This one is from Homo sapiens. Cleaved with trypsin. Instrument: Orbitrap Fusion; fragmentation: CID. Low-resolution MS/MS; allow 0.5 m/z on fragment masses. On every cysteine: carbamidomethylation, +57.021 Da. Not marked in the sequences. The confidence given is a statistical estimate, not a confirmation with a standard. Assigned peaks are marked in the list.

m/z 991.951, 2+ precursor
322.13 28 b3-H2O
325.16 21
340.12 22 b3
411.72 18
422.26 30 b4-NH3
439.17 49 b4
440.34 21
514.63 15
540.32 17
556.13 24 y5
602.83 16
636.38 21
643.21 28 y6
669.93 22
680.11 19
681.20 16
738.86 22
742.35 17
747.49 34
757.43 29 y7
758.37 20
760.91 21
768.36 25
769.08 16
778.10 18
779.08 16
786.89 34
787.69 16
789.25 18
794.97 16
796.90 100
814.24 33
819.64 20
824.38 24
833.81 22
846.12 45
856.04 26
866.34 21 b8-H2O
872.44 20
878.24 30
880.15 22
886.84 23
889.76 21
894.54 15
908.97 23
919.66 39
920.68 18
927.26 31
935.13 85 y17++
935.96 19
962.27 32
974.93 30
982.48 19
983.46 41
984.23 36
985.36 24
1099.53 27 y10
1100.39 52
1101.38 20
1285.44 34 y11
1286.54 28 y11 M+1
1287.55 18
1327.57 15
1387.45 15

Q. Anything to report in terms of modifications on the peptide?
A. No modification to report.

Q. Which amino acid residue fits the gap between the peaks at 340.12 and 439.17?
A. The residue matching the gap of 99.05 is valine (V), residue mass 99.07.

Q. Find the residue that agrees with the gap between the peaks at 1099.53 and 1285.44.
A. That is a gap of 185.91, so it matches tryptophan (W) (residue mass 186.08).

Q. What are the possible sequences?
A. NPQVASTWNEVNSHSNAQ
P(correct): 0.99

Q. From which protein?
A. Pericentriolar material 1 protein (PCM1, Q15154), residues 550 to 567.

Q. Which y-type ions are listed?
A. y5, y6, y7, y10, y11 and y17.

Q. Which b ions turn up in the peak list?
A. b3 and b4.

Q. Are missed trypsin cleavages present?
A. Count: 0.